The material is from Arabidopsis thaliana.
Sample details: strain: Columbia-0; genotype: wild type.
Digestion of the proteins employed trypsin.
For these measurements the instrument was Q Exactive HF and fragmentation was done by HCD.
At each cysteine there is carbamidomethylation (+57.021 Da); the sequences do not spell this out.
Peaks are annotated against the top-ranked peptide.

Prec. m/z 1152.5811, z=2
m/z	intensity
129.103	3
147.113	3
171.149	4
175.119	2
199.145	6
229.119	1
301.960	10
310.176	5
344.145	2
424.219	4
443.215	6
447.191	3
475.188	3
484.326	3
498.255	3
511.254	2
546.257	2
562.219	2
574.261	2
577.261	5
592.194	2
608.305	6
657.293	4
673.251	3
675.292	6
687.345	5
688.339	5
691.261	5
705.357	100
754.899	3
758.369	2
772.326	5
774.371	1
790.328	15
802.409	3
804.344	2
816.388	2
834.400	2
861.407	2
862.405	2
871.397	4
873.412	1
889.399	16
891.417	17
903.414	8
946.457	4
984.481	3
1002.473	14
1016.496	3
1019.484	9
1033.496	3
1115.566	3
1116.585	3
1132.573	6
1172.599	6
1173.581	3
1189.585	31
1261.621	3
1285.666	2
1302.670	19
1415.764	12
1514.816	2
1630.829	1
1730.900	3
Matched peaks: y1-H2O 129.103; y1 147.113; a2 171.149; b2 199.145; VE internal 229.119; y2 310.176; VED internal 344.145; y3 424.219; b4 443.215; MTDV internal 447.191; VEDM internal 475.188; y4 511.254; a5 546.257; b5 574.261; y5 608.305; b6-H2O 657.293; b6 675.292; y6-H2O 687.345; y6-NH3 688.339; y6 705.357; b7-H2O 772.326; b7 790.328; y7-H2O 816.388; y7 834.400; a8 861.407; a8 M+1 862.405; b8-H2O 871.397; y8-H2O 873.412; b8 889.399; y8 891.417; b9-H2O 984.481; b9 1002.473; y9 1019.484; b10 1115.566; y10 1132.573; b11 1172.599; y11 1189.585; b12 1285.666; y12 1302.670; y13 1415.764; y14 1514.816; y16 1730.900
Peptide matches:
1) VVEDMTDVILGLQGEPPSNYK, 0.99
Modifications: none
Formula: C101H162N24O35S
Calculated monoisotopic mass: 2303.1355 Da
Precursor error: +5.3 ppm
Backbone bonds with an ion: 18 of 20